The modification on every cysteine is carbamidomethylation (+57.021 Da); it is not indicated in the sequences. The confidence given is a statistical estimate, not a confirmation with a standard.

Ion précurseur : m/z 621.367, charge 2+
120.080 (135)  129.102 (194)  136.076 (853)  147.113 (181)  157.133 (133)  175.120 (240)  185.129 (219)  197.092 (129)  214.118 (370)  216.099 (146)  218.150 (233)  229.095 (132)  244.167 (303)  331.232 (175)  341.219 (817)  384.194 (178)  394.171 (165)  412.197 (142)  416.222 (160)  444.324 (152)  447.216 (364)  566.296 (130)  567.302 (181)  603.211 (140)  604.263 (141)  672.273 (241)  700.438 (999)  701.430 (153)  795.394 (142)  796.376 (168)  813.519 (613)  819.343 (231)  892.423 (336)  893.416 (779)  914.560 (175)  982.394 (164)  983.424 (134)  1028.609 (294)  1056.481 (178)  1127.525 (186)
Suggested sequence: VNNTIGQALLAK (near certain, 99%)
Molecular formula: C54H96N16O17
Explained intensity: 33%
Bond coverage: 8 of 11
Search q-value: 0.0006
Observed mass: 1240.719 Da
Peak identities: 129.102 y1-H2O+; 147.113 y1+; 197.092 b2-NH3+; 214.118 b2+; 218.150 y2+; 331.232 y3+; 444.324 y4+; 700.438 y7+; 813.519 y8+; 914.560 y9+; 1028.609 y10+

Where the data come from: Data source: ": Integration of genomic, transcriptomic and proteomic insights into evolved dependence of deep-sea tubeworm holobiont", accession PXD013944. Sample conditions: organism: Paraescarpia echinospica with endosymbiont; material: trophosome; setting: deep-sea cold seep. Digestion protease: trypsin. Instrument = LTQ Orbitrap.